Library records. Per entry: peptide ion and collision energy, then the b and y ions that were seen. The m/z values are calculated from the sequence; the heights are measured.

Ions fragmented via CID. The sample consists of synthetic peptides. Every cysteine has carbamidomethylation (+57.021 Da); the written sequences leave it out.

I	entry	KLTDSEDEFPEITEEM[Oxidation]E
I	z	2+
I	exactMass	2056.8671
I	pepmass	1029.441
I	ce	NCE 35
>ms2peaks
> 993.41 / 100.0 <y8>
> 1065.47 / 96.1 <b9>
> 1404.65 / 39.4 <b12>
> 918.41 / 29.1 <b8>
> 1140.48 / 26.6 <y9>
> 654.23 / 21.7 <y5>
> 955.91 / 16.1 <b16^2>
> 1291.57 / 10.8 <b11>
> 1505.70 / 9.3 <b13>
> 1634.74 / 7.0 <b14>
> 767.31 / 6.7 <y6>
> 789.36 / 6.0 <b7>
> 1763.79 / 5.6 <b15>
> 882.40 / 4.8 <b15^2>
> 424.14 / 4.3 <y3>
> 674.34 / 3.4 <b6>
> 1162.53 / 2.8 <b10>
> 1269.52 / 2.3 <y10>
> 1384.55 / 2.1 <y11>
> 896.36 / 1.9 <y7>
> 553.18 / 1.9 <y4>
> 817.88 / 1.8 <b14^2>
> 295.10 / 1.6 <y2>
> 458.26 / 1.5 <b4>
> 1600.62 / 1.4 <y13>
> 753.35 / 0.9 <b13^2>
> 545.29 / 0.6 <b5>
> 1816.70 / 0.6 <y15>
> 1715.65 / 0.5 <y14>
> 1513.59 / 0.5 <y12>
> 343.23 / 0.4 <b3>
> 646.29 / 0.3 <b11^2>
> 1929.78 / 0.1 <y16>
> 533.24 / 0.1 <b9^2>
//

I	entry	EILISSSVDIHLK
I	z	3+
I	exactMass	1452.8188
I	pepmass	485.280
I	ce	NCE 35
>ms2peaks
> 493.27 / 100.0 <y9^2>
> 549.81 / 43.8 <y10^2>
> 606.35 / 15.7 <y11^2>
> 449.75 / 15.3 <y8^2>
> 625.37 / 4.8 <y5>
> 406.24 / 3.5 <y7^2>
> 397.26 / 3.3 <y3>
> 724.44 / 3.2 <y6>
> 811.47 / 2.7 <y7>
> 510.34 / 1.5 <y4>
> 243.13 / 1.4 <b2>
> 362.72 / 0.9 <y6^2>
> 469.30 / 0.9 <b4>
> 199.13 / 0.7 <y3^2>
> 597.82 / 0.6 <b11^2>
> 260.20 / 0.6 <y2>
> 147.11 / 0.5 <y1>
> 654.36 / 0.5 <b12^2>
> 313.19 / 0.4 <y5^2>
> 356.22 / 0.4 <b3>
> 556.33 / 0.4 <b5>
> 255.67 / 0.2 <y4^2>
> 898.50 / 0.2 <y8>
> 730.40 / 0.1 <b7>
> 985.53 / 0.1 <y9>
> 643.37 / 0.1 <b6>
> 944.49 / 0.1 <b9>
> 1211.70 / 0.1 <y11>
//

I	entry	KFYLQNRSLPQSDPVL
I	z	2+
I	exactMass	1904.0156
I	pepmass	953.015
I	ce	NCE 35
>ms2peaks
> 789.41 / 100.0 <b13^2>
> 1150.64 / 65.7 <b9>
> 755.39 / 42.6 <y7>
> 887.47 / 42.5 <b15^2>
> 1577.81 / 22.9 <b13>
> 328.22 / 6.2 <y3>
> 624.35 / 4.8 <b10^2>
> 1375.75 / 4.3 <b11>
> 1225.65 / 4.0 <y11>
> 731.89 / 3.6 <b12^2>
> 837.93 / 3.5 <b14^2>
> 1037.55 / 3.3 <b8>
> 1353.71 / 3.1 <y12>
> 1462.78 / 3.0 <b12>
> 688.38 / 2.6 <b11^2>
> 868.48 / 2.5 <y8>
> 1466.80 / 2.3 <y13>
> 1629.86 / 1.9 <y14>
> 1247.69 / 1.8 <b10>
> 1111.61 / 1.8 <y10>
> 888.97 / 1.8 <y15^2>
> 443.25 / 1.5 <y4>
> 680.38 / 1.3 <b5>
> 552.32 / 1.2 <b4>
> 530.28 / 1.0 <y5>
> 1776.93 / 0.8 <y15>
> 658.34 / 0.8 <y6>
> 794.42 / 0.7 <b6>
> 439.23 / 0.7 <b3>
> 575.82 / 0.6 <b9^2>
> 815.43 / 0.4 <y14^2>
> 733.90 / 0.3 <y13^2>
> 677.36 / 0.2 <y12^2>
> 276.17 / 0.2 <b2>
> 556.31 / 0.1 <y10^2>
> 613.33 / 0.1 <y11^2>
> 519.28 / 0.1 <b8^2>
> 955.51 / 0.1 <y9>
//

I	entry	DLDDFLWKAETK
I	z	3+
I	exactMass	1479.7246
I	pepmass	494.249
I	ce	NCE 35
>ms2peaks
> 626.81 / 100.0 <y10^2>
> 229.12 / 13.1 <b2>
> 569.30 / 10.2 <y9^2>
> 511.79 / 3.7 <y8^2>
> 448.24 / 2.9 <y4>
> 381.71 / 2.7 <y6^2>
> 438.25 / 2.5 <y7^2>
> 248.16 / 2.4 <y2>
> 617.29 / 2.3 <b10^2>
> 288.67 / 2.3 <y5^2>
> 344.15 / 1.5 <b3>
> 459.17 / 1.4 <b4>
> 683.36 / 1.3 <y11^2>
> 606.24 / 0.7 <b5>
> 762.41 / 0.6 <y6>
> 667.82 / 0.4 <b11^2>
> 377.20 / 0.4 <y3>
> 905.40 / 0.3 <b7>
> 576.34 / 0.3 <y5>
> 719.32 / 0.3 <b6>
> 517.25 / 0.3 <b8^2>
> 189.11 / 0.2 <y3^2>
> 875.50 / 0.1 <y7>
> 147.11 / 0.1 <y1>
> 1033.50 / 0.1 <b8>
> 1104.54 / 0.1 <b9>
> 1022.57 / 0.1 <y8>
//

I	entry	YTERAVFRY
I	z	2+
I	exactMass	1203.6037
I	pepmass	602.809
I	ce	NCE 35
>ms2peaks
> 521.28 / 100.0 <y8^2>
> 512.27 / 21.7 <b8^2>
> 406.23 / 10.5 <y6^2>
> 655.36 / 6.6 <y5>
> 720.37 / 5.2 <b6>
> 867.44 / 5.1 <b7>
> 584.32 / 4.2 <y4>
> 550.26 / 3.1 <b4>
> 485.25 / 2.7 <y3>
> 470.75 / 1.6 <y7^2>
> 621.30 / 1.0 <b5>
> 338.18 / 0.9 <y2>
> 265.12 / 0.9 <b2>
> 182.08 / 0.3 <y1>
> 1023.54 / 0.2 <b8>
> 394.16 / 0.2 <b3>
> 434.22 / 0.2 <b7^2>
> 311.15 / 0.1 <b5^2>
> 811.46 / 0.1 <y6>
> 1041.55 / 0.1 <y8>
> 328.18 / 0.1 <y5^2>
> 940.50 / 0.1 <y7>
//

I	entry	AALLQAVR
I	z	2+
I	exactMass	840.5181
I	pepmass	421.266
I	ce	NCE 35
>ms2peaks
> 350.23 / 100.0 <y6^2>
> 473.28 / 95.9 <y4>
> 586.37 / 66.8 <y5>
> 256.17 / 41.9 <b3>
> 369.25 / 41.3 <b4>
> 699.45 / 37.2 <y6>
> 345.22 / 33.6 <y3>
> 274.19 / 23.6 <y2>
> 667.41 / 17.1 <b7>
> 497.31 / 16.8 <b5>
> 175.12 / 16.0 <y1>
> 568.35 / 16.0 <b6>
> 143.08 / 8.4 <b2>
> 385.75 / 5.9 <y7^2>
> 293.69 / 3.2 <y5^2>
> 770.49 / 1.0 <y7>
> 237.15 / 0.7 <y4^2>
//

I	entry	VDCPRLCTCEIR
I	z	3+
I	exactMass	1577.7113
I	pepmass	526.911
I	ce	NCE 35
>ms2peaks
> 682.82 / 100.0 <y10^2>
> 740.33 / 51.0 <y11^2>
> 602.80 / 39.6 <y9^2>
> 741.37 / 17.9 <b6>
> 375.13 / 12.9 <b3>
> 215.10 / 8.3 <b2>
> 288.20 / 4.7 <y2>
> 646.27 / 4.0 <b10^2>
> 678.32 / 3.9 <y5>
> 577.28 / 2.8 <y4>
> 451.20 / 2.5 <b7^2>
> 554.27 / 2.0 <y8^2>
> 501.73 / 1.8 <b8^2>
> 419.68 / 1.7 <y6^2>
> 628.29 / 1.5 <b5>
> 417.25 / 1.5 <y3>
> 339.67 / 1.4 <y5^2>
> 289.14 / 1.4 <y4^2>
> 838.35 / 0.9 <y6>
> 476.22 / 0.8 <y7^2>
> 371.19 / 0.7 <b6^2>
> 702.81 / 0.6 <b11^2>
> 581.74 / 0.6 <b9^2>
> 175.12 / 0.6 <y1>
> 314.65 / 0.5 <b5^2>
> 951.44 / 0.4 <y7>
> 472.19 / 0.3 <b4>
> 901.40 / 0.3 <b7>
> 1002.45 / 0.2 <b8>
> 209.13 / 0.1 <y3^2>
//